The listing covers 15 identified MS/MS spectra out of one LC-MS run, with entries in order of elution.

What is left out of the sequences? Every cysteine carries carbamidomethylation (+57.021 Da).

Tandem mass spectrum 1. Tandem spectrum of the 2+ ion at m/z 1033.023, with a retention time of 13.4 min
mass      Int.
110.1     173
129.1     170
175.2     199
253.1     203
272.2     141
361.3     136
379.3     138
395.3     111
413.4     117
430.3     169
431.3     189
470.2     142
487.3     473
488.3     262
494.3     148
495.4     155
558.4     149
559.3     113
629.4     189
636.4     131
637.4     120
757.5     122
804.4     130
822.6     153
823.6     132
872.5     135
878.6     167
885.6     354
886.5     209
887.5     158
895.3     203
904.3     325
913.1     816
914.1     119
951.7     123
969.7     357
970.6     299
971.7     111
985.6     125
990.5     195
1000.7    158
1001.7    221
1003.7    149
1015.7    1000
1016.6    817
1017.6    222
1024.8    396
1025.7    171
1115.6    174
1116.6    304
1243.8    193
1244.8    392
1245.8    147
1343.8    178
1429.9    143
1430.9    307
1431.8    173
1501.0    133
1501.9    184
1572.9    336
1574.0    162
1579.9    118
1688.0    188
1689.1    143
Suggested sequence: KLHDAASVKDDQQAAPQSR, probability 99%
Molecular formula: C85H141N29O31
Matched intensity: 25%
Bonds covered: 12 of 18
Protein match: Uncharacterized protein (TGME49_219170, S8FZH9)
Peak labels:
110.1 imm H
175.2 y1
361.3 b3-H2O
379.3 b3
470.2 y4-NH3
487.3 y4
494.3 b4
558.4 y5
629.4 y6
636.4 b6
757.5 y7
804.4 b8-H2O
822.6 b8
885.6 y8
886.5 y8 isotope
1000.7 y9
1115.6 y10
1243.8 y11
1429.9 y13

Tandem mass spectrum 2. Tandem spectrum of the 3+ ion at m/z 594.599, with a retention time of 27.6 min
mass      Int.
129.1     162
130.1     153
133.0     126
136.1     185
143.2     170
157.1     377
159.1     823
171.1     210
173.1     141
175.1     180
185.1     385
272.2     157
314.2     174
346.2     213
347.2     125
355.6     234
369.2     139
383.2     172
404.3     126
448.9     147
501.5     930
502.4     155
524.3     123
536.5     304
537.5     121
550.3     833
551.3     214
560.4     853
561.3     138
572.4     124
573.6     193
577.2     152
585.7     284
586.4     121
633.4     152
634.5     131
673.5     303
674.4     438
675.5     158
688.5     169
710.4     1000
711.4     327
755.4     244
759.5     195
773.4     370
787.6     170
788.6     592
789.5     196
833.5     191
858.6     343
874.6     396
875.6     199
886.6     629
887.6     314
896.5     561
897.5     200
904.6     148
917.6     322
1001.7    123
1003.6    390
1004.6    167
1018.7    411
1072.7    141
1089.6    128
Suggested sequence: DRQQTGSLWCGSCAR, probability 99%
Molecular formula: C70H112N26O25S2
Matched intensity: 38%
Bonds covered: 7 of 14
Protein match: Uncharacterized protein (TGME49_313780, A0A125YIG0)
Peak labels:
157.1 y1-H2O
159.1 imm W
175.1 y1
272.2 b2
383.2 b3-NH3
448.9 y7++
550.3 y5
551.3 y5 isotope
577.2 y10++
710.4 y6
711.4 y6 isotope
755.4 b7-H2O
773.4 b7
886.6 b8
887.6 b8 isotope
896.5 y7
897.5 y7 isotope
1072.7 b9

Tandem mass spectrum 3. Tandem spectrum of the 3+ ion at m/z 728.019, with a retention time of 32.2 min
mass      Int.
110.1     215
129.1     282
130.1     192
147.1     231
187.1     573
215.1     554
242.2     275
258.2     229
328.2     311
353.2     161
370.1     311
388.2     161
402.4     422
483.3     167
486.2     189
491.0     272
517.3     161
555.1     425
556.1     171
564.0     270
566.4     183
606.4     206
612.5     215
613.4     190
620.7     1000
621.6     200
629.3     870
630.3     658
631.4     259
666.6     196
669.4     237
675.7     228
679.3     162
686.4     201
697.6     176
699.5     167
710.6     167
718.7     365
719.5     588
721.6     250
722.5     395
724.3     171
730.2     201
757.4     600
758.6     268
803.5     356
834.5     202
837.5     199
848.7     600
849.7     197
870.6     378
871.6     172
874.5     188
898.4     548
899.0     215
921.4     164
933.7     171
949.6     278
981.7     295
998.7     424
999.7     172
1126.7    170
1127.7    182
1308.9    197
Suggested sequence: SGDGAVGSRPGPNGVAPGGLCGSR, probability 90%
Molecular formula: C87H144N32O32S
Matched intensity: 16%
Bonds covered: 5 of 23
Protein match: Uncharacterized protein (TGME49_258970, S8F418)
Peak labels:
370.1 b5-H2O
388.2 b5
402.4 y8++
612.5 y13-H2O++
803.5 y8
848.7 y18++
874.5 y9
898.4 y19++
933.7 y20++

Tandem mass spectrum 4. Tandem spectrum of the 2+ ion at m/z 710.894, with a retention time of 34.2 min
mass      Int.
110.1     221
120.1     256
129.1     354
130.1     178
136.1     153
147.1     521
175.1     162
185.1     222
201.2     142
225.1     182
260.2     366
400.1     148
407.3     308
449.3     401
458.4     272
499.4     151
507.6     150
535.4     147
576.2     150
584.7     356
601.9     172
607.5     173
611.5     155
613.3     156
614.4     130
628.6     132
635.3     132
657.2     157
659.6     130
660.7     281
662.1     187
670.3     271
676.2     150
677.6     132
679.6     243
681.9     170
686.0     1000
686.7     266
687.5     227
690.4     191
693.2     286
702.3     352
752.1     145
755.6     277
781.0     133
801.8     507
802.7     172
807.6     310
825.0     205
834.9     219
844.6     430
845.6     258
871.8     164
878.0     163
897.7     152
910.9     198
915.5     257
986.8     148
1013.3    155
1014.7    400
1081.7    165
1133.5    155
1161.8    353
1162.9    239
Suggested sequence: LRSEAEQTVFLK, probability 99%
Molecular formula: C63H105N17O20
Matched intensity: 25%
Bonds covered: 5 of 11
Protein match: RAP domain-containing protein (TGME49_237010, S8EW79)
Peak labels:
120.1 imm F
129.1 y1-H2O
147.1 y1
260.2 y2
407.3 y3
458.4 a4 or b8++
607.5 y5
702.3 precursor-H2O++
915.5 b8
1014.7 b9
1161.8 b10
1162.9 b10 isotope

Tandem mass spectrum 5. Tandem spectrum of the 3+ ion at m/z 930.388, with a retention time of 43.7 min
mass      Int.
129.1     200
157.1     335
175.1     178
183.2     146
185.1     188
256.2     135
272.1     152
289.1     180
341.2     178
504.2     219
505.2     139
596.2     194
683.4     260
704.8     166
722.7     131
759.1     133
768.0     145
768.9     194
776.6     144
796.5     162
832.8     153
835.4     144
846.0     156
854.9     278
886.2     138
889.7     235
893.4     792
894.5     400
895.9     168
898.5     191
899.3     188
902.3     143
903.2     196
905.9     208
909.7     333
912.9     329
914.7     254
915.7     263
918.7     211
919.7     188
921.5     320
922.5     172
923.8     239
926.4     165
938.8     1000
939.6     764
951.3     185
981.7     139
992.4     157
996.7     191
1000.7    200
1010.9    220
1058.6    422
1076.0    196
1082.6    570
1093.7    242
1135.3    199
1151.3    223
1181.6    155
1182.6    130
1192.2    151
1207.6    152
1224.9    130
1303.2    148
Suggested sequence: SPSANM(+15.99)ADVACSSWQCKPLSCCEK, probability 99%
Molecular formula: C111H177N33O41S5
Matched intensity: 30%
Bonds covered: 13 of 23
Protein match: Uncharacterized protein (TGME49_225690, S8G5U5)
Peak labels:
129.1 y1-H2O
157.1 a2
185.1 b2
272.1 b3
596.2 y4
683.4 y5
796.5 y6
835.4 y13++
889.7 b9
893.4 y7
894.5 y7 isotope
915.7 y14++
951.3 y15++
1000.7 y16++
1093.7 y18++
1181.6 y9
1182.6 y9 isotope
1207.6 b12
1303.2 y22++

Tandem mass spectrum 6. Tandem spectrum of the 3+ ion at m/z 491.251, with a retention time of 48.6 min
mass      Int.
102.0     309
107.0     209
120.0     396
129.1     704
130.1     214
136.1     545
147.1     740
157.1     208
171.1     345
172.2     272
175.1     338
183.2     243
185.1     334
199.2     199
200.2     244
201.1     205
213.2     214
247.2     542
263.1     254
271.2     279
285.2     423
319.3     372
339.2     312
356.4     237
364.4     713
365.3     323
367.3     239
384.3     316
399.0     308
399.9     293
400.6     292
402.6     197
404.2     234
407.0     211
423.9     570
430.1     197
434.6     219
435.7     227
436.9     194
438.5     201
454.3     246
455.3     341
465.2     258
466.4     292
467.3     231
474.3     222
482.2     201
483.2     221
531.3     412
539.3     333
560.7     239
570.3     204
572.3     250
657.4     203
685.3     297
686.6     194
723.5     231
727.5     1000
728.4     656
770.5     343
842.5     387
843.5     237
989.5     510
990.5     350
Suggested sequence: VGNLVFDPVCSHK, probability 99%
Molecular formula: C65H102N18O19S
Matched intensity: 33%
Bonds covered: 7 of 12
Protein match: Transmembrane protein (TGME49_272380, S8F4Z2)
Peak labels:
120.0 imm F
129.1 a2 or y1-H2O
147.1 y1
157.1 b2
271.2 b3
364.4 y6++
367.3 b4-NH3
384.3 b4
466.4 b5-NH3
483.2 b5
531.3 y4
727.5 y6
842.5 b8 or y7
989.5 y8
990.5 y8 isotope

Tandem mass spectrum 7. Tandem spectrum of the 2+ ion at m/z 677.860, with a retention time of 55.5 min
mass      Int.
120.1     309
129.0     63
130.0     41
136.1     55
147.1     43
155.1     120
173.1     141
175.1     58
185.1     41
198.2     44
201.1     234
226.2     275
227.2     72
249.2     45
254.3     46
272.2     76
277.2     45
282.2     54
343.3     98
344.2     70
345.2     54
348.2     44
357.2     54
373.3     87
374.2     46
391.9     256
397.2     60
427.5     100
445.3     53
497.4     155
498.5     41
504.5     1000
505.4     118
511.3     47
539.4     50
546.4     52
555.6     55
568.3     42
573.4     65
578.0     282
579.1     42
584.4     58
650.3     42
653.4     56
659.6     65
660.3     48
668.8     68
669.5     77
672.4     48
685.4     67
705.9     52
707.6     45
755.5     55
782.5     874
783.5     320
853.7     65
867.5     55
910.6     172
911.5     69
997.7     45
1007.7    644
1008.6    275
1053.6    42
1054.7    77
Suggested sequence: SLFPGAPTSPGAPR, probability 99%
Molecular formula: C61H95N17O18
Matched intensity: 68%
Bonds covered: 11 of 13
Protein match: Uncharacterized protein (TGME49_273310, A0A125YTC4)
Peak labels:
120.1 imm F
173.1 a2
175.1 y1
201.1 b2
254.3 y2-H2O
272.2 y2
343.3 y3
348.2 b3
391.9 y8++
427.5 y9++
445.3 b4
497.4 y5
498.5 y5 isotope
504.5 y11++
573.4 b6
578.0 y12++
584.4 y6
685.4 y7
782.5 y8
783.5 y8 isotope
910.6 y10
911.5 y10 isotope
1007.7 y11
1008.6 y11 isotope

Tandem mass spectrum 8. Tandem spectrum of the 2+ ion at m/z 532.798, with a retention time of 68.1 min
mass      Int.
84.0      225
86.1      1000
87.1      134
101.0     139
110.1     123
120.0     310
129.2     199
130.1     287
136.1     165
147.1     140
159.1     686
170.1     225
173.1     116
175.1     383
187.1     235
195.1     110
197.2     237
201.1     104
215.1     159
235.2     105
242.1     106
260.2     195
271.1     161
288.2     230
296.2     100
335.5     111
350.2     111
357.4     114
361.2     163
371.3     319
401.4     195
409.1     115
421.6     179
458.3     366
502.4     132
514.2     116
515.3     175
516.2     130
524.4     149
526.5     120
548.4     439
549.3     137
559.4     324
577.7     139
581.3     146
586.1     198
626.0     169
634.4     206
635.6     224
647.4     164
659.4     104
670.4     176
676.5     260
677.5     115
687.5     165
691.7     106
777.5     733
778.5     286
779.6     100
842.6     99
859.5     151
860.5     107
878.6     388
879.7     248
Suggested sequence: WTTQFLIR, probability 99%
Molecular formula: C51H77N13O12
Matched intensity: 40%
Bonds covered: 6 of 7
Protein match: Rhoptry protein ROP10 (ROP10, A0A125YX58)
Peak labels:
86.1 imm L/I
120.0 imm F
175.1 y1
260.2 a2
288.2 b2 or y2
361.2 a3
371.3 b3-H2O
401.4 y3
548.4 y4
549.3 y4 isotope
676.5 y5
677.5 y5 isotope
777.5 y6
778.5 y6 isotope
878.6 y7
879.7 y7 isotope

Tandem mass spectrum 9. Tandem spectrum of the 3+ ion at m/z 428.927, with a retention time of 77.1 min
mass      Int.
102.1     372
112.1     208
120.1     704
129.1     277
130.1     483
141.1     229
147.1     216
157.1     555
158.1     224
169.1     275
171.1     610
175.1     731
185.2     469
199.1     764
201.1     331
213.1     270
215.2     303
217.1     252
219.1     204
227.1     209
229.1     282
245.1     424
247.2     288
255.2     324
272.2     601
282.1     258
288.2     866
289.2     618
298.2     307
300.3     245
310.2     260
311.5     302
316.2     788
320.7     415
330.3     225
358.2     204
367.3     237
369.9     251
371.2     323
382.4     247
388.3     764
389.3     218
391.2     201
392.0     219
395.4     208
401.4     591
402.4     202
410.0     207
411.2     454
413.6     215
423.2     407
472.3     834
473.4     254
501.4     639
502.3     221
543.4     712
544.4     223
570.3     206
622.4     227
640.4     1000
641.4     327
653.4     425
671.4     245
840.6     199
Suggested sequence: VVVFSLPATVPR, probability 99%
Molecular formula: C61H101N15O15
Matched intensity: 38%
Bonds covered: 9 of 11
Protein match: CLU central domain-containing protein (TGME49_298010, S8FEI7)
Peak labels:
120.1 imm F
157.1 y1-H2O
171.1 a2
175.1 y1
199.1 b2
272.2 y2
298.2 b3
320.7 y6++
371.2 y3
423.2 precursor-H2O+++
472.3 y4
473.4 y4 isotope
543.4 y5
544.4 y5 isotope
622.4 y6-H2O
640.4 y6
641.4 y6 isotope
840.6 y8

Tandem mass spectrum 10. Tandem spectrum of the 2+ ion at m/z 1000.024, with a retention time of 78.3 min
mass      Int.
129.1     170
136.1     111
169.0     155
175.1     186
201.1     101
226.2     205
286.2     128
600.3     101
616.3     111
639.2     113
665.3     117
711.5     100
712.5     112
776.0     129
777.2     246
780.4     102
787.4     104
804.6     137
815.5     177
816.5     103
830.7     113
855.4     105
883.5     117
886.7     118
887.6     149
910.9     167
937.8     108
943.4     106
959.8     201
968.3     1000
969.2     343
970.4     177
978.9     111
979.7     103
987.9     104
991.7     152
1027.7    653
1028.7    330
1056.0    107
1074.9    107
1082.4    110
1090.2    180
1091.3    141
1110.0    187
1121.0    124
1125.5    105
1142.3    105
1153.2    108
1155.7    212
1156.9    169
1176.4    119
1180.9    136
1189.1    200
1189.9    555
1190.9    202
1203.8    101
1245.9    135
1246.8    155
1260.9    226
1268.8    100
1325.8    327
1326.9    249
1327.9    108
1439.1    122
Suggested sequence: DLGM(+15.99)QIGLKPDNAWGIVR, probability 90%
Molecular formula: C88H143N25O26S
Matched intensity: 23%
Bonds covered: 7 of 17
Protein match: Eukaryotic translation initiation factor 3 subunit 7, putative (TGME49_317720, A0A125YUR1)
Peak labels:
175.1 y1
201.1 a2
286.2 b3
815.5 y7
1027.7 y9
1028.7 y9 isotope
1155.7 y10
1156.9 y10 isotope
1268.8 y11
1325.8 y12
1326.9 y12 isotope

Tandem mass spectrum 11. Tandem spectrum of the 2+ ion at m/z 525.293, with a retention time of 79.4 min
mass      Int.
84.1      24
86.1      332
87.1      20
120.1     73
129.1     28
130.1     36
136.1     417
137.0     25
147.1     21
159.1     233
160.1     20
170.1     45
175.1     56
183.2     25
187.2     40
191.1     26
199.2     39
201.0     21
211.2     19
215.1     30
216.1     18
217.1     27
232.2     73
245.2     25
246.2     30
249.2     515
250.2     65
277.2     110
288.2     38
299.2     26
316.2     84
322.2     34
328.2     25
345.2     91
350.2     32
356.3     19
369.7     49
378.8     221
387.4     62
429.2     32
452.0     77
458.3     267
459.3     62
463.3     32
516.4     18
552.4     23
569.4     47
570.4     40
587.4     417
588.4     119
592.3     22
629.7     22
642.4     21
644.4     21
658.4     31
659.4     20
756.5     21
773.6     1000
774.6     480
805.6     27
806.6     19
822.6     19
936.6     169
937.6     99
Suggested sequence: LYWELLGR, probability 99%
Molecular formula: C51H76N12O12
Matched intensity: 70%
Bonds covered: 7 of 7
Protein match: non-specific serine/threonine protein kinase (CDPK6, S8EQY1)
Peak labels:
136.1 imm Y
159.1 imm W
175.1 y1
215.1 y2-NH3
232.2 y2
249.2 a2
277.2 b2
328.2 y3-NH3
345.2 y3
387.4 y6++
458.3 y4
459.3 y4 isotope
463.3 b3
569.4 y5-H2O
587.4 y5
588.4 y5 isotope
592.3 b4
756.5 y6-NH3
773.6 y6
774.6 y6 isotope
936.6 y7
937.6 y7 isotope

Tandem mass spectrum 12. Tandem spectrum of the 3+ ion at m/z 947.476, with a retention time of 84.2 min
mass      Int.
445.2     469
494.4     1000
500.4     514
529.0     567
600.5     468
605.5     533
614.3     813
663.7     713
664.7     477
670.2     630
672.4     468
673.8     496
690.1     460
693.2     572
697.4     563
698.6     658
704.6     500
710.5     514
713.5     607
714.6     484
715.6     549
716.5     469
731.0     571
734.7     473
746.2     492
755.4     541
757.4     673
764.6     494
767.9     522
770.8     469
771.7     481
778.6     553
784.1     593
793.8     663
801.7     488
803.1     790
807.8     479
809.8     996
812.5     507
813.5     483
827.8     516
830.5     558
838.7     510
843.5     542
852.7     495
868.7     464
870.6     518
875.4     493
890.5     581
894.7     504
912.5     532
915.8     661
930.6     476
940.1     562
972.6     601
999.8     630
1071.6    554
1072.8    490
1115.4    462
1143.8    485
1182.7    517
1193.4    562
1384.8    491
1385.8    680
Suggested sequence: VPM(+15.99)IGEADAVGTSVLGQGAVEFSDPIHK, probability 90%
Molecular formula: C124H198N32O42S
Matched intensity: 14%
Bonds covered: 7 of 27
Protein match: Uncharacterized protein (TGME49_232080, S8GK56)
Peak labels:
494.4 y4
672.4 b14++
757.4 b16++
843.5 y7
972.6 y8
999.8 b21++ or b10
1071.6 y9
1384.8 y13

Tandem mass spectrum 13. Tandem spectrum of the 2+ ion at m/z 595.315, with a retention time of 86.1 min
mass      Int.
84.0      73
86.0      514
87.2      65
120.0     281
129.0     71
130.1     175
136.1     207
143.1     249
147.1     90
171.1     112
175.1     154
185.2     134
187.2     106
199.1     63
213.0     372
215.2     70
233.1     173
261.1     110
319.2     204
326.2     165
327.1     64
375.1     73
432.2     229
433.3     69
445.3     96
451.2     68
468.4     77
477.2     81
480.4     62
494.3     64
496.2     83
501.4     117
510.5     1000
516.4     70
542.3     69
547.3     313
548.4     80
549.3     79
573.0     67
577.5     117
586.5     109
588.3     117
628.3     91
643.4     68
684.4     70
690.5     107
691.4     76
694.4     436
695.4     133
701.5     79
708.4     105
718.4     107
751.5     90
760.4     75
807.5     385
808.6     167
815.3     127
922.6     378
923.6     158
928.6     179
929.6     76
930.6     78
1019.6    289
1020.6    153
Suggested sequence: GLPDLFDIGSR, probability 99%
Molecular formula: C53H84N14O17
Matched intensity: 59%
Bonds covered: 9 of 10
Protein match: Rhoptry kinase family protein ROP41 (ROP41, S8G7G8)
Peak labels:
86.0 imm L/I
120.0 imm F
143.1 a2
171.1 b2
175.1 y1
319.2 y3
432.2 y4
433.3 y4 isotope
468.4 a5
496.2 b5
510.5 y9++
547.3 y5
548.4 y5 isotope
586.5 precursor-H2O++
643.4 b6
694.4 y6
695.4 y6 isotope
807.5 y7
808.6 y7 isotope
922.6 y8
923.6 y8 isotope
928.6 b9
929.6 b9 isotope
1019.6 y9
1020.6 y9 isotope

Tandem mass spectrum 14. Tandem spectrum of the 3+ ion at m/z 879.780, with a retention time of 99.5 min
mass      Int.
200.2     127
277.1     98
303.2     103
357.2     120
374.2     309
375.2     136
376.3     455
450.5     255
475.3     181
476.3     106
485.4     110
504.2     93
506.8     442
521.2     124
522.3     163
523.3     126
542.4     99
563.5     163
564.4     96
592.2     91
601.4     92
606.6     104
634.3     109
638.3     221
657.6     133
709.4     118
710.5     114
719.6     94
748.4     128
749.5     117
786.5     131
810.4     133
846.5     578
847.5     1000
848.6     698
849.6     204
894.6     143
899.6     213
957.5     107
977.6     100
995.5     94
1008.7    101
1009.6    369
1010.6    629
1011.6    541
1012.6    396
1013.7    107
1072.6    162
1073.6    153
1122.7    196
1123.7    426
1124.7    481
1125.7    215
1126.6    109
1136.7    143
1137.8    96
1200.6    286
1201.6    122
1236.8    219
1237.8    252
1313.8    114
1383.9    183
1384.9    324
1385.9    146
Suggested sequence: QDKDVAELLLAQLQDM(+15.99)TAYVSNR, probability 99%
Molecular formula: C112H185N31O40S
Matched intensity: 29%
Bonds covered: 13 of 22
Protein match: Uncharacterized protein (TGME49_293540, A0A125YQW3)
Peak labels:
376.3 y3
450.5 b8++
475.3 y4
506.8 b9++
563.5 b10++
638.3 y5
657.6 y11++
709.4 y6
719.6 b13++
786.5 b7
810.4 y7
899.6 b8
957.5 y8
1072.6 y9
1122.7 b20-H2O++
1124.7 y20-H2O++
1200.6 y10
1201.6 y10 isotope
1313.8 y11

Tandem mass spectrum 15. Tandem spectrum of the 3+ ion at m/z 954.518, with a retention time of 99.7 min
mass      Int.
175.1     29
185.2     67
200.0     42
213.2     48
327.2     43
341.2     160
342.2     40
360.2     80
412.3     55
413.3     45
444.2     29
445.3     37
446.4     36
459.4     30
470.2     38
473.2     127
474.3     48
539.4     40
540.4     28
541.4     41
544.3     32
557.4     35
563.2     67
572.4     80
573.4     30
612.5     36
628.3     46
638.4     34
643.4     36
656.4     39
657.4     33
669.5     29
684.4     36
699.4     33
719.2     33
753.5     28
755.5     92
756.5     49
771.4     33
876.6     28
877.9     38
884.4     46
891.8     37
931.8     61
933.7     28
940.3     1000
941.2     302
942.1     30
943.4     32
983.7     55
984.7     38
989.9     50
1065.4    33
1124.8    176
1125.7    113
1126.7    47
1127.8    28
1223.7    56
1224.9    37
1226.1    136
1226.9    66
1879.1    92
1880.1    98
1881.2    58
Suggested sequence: LVQAPFDLVPPAFGSVVPSGQAAFYRK, probability 99%
Molecular formula: C136H205N33O35
Matched intensity: 55%
Bonds covered: 11 of 26
Protein match: Uncharacterized protein (TGME49_235340, S8EWI7)
Peak labels:
185.2 a2
213.2 b2
341.2 b3
412.3 b4
612.5 y11++
638.4 b6-H2O
656.4 b6
684.4 y5
753.5 b7-H2O
755.5 y6
756.5 y6 isotope
771.4 b7
891.8 y17++
940.3 y18++
983.7 b9
984.7 b9 isotope
1124.8 y10
1125.7 y10 isotope
1223.7 y11
1224.9 y11 isotope
1226.1 y23++
1879.1 y18
1880.1 y18 isotope

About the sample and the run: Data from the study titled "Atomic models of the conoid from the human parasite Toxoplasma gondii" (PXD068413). The sample material stems from Toxoplasma gondii. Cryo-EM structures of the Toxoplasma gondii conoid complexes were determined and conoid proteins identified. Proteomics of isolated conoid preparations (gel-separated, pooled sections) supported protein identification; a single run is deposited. Enzyme: trypsin. The instrument was Orbitrap Eclipse. Expect fragment mass errors of up to 0.5 m/z.